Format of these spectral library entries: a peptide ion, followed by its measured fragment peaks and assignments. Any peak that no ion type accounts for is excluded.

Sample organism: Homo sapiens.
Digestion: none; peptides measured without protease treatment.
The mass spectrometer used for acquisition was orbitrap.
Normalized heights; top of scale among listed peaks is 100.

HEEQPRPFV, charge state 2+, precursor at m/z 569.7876
110.072 42 imm H
120.082 2 imm F
239.114 10 a(2)
249.099 6 b(2)-H2O
267.110 19 b(2)
362.207 3 y(3)
378.143 5 b(3)-H2O
396.152 3 b(3)
524.212 4 b(4)
615.364 14 y(5)
743.423 10 y(6)
760.345 2 b(6)-NH3
777.365 4 b(6)
872.464 42 y(7)
983.495 3 y(8)-H2O
1001.507 46 y(8)
1138.571 100 parent
Probability: 0.99

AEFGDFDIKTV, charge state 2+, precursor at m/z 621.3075
86.097 60 imm L/I
102.056 18 imm E
118.087 5 y(1)
120.081 100 imm F
173.093 75 a(2)
201.088 70 b(2)
201.125 4 y(2)-H2O
205.099 9 int(FG)
219.135 18 y(2)
242.187 9 int(IK)
263.103 5 int(DF)
320.123 23 int(FGD)
329.217 5 y(3)-H2O
347.229 36 y(3)
378.129 5 int(DFD)
435.149 17 int(GDFD)
460.314 6 y(4)
575.344 6 y(5)
722.410 7 y(6)
837.433 6 y(7)
894.458 25 y(8)
1041.523 19 y(9)
Probability: 0.99

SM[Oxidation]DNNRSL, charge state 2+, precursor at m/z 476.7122
86.097 10 imm L/I
132.102 4 y(1)
171.077 17 b(2)-CH4SO
219.135 4 y(2)
235.076 16 b(2)
286.104 4 b(3)-CH4SO
350.101 2 b(3)
375.238 5 y(3)
489.280 10 y(4)
500.224 4 int(DNNR)
603.323 36 y(5)
700.338 3 y(6)-H2O
701.324 7 y(6)-NH3
718.350 100 y(6)
757.323 5 b(7)-CH4SO
801.393 11 y(7)-CH4SO
865.390 8 y(7)
Probability: 0.98

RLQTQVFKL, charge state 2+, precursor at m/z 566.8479
84.045 5 imm Q-NH3
84.081 27 imm K-NH3
86.097 29 imm L/I
120.081 40 imm F
132.102 5 y(1)
243.172 4 y(2)-NH3
260.198 29 y(2)
276.171 24 int(FK)
398.255 4 b(3)
407.266 7 y(3)
609.347 9 b(5)-H2O
627.359 40 b(5)
698.432 39 a(6)
726.428 73 b(6)
845.500 49 a(7)
856.470 6 b(7)-NH3
873.496 100 b(7)
1132.693 85 parent
Probability: 0.99

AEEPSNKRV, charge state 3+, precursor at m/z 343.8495
72.082 5 imm V
84.045 7 imm E-H2O
84.081 3 imm K-NH3
102.055 19 imm E
118.087 3 y(1)
173.093 28 a(2)
201.088 11 b(2)
231.098 9 int(EE-CO)
241.083 5 int(EE-H2O)
259.093 3 int(EE)
274.188 4 y(2)
342.198 3 y(6)-NH3++
402.283 5 y(3)
516.327 7 y(4)
585.351 2 y(5)-H2O
586.333 4 y(5)-NH3
603.357 22 y(5)
700.410 100 y(6)
811.440 57 y(7)-H2O
940.487 18 y(8)-H2O
958.489 3 y(8)
Probability: 0.99